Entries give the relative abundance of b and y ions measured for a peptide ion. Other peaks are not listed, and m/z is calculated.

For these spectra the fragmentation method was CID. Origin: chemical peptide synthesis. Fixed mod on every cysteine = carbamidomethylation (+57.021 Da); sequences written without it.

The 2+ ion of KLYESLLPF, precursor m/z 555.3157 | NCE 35
263.139	729	y2
376.223	70	y3
405.250	10	b3
472.776	70	b8++
534.292	20	b4
734.408	80	b6
847.492	999	b7

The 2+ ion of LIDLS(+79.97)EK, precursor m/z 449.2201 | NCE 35
147.113	10	y1
227.175	330	b2
276.155	20	y2
342.202	70	b3
392.678	10	y6++
443.154	40	y3
556.238	50	y4
671.265	999	y5
784.349	50	y6

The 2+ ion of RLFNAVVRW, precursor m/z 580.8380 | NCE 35
205.097	60	y1
270.192	20	b2
301.674	20	b5++
315.690	40	y5++
361.198	30	y2
417.261	20	b3
460.267	20	y3
478.793	999	b8++
531.304	50	b4
559.335	50	y4
602.341	90	b5
630.372	30	y5
701.409	260	b6
744.415	40	y6
800.478	290	b7
891.484	100	y7
956.579	40	b8
1004.568	130	y8

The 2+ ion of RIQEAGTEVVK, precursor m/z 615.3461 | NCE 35
246.181	220	y2
270.192	20	b2
345.250	130	y3
398.251	20	b3
416.724	10	y8++
443.225	80	b8++
474.292	30	y4
492.759	120	b9++
527.294	270	b4
542.293	30	b10++
575.340	60	y5
598.331	110	b5
632.361	20	y6
655.352	70	b6
703.398	200	y7
756.400	70	b7
832.441	20	y8
885.442	999	b8
960.500	10	y9
984.511	949	b9
1073.584	20	y10
1083.579	619	b10

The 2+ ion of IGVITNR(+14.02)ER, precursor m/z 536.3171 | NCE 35
171.113	120	b2
175.119	420	y1
270.181	430	b3
294.664	40	y4++
304.162	170	y2
345.188	100	y5++
383.265	60	b4
384.740	30	b7++
401.730	250	y6++
449.261	80	b8++
451.264	290	y7++
474.278	60	y3
479.775	330	y8++
484.313	30	b5
588.321	70	y4
598.356	20	b6
689.369	180	y5
768.473	150	b7
802.453	100	y6
897.515	999	b8
901.521	60	y7
958.543	30	y8